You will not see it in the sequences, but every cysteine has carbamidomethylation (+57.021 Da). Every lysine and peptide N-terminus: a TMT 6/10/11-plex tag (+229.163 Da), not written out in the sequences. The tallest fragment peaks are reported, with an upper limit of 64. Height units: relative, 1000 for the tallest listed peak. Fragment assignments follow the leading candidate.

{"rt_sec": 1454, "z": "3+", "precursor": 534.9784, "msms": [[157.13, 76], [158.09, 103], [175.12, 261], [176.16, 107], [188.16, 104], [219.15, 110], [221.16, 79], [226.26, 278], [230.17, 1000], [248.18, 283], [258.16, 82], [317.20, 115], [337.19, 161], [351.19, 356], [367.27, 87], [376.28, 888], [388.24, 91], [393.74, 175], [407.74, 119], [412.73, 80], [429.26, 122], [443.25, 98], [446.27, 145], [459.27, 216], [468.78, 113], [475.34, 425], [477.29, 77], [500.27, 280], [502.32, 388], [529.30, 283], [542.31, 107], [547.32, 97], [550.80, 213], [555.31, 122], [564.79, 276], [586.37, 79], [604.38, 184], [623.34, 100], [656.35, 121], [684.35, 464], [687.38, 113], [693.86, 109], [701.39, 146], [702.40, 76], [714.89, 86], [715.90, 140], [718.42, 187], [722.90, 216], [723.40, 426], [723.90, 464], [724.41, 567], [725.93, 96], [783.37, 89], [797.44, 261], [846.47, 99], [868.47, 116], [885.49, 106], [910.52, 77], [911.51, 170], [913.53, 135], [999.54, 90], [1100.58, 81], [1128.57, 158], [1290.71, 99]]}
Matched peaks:
m/z 376.28: y1
m/z 475.34: y2
m/z 604.38: y3
m/z 718.42: y4
m/z 258.16: b2²⁺
m/z 701.39: b4
m/z 351.19: b4²⁺
m/z 407.74: b5²⁺
m/z 885.49: b6
m/z 443.25: b6²⁺
m/z 999.54: b7
m/z 500.27: b7²⁺
m/z 1128.57: b8
m/z 564.79: b8²⁺
m/z 586.37: y3-H2O
m/z 555.31: b3-NH3
m/z 684.35: b4-NH3
m/z 797.44: b5-NH3
m/z 868.47: b6-NH3
m/z 1100.58: a8
m/z 529.30: precursor-NH3³⁺
m/z 230.17: tag ion
Sequence: ERGELANEVK (confidence 99%)
Modifications: only the fixed ones
Monoisotopic mass: 1601.9143 Da
Mass error: -0.6 ppm
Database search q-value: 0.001
Protein: Myosin-9 (MYH9, P35579)
Location: 1225-1234
Order not fixed by the main ion series: E1-R2, G3-E4

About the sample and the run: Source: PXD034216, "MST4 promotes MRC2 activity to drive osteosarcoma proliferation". The sample is from Homo sapiens. Enzymatic digestion was performed using trypsin. The spectra come from Orbitrap Fusion, and fragmentation was by HCD.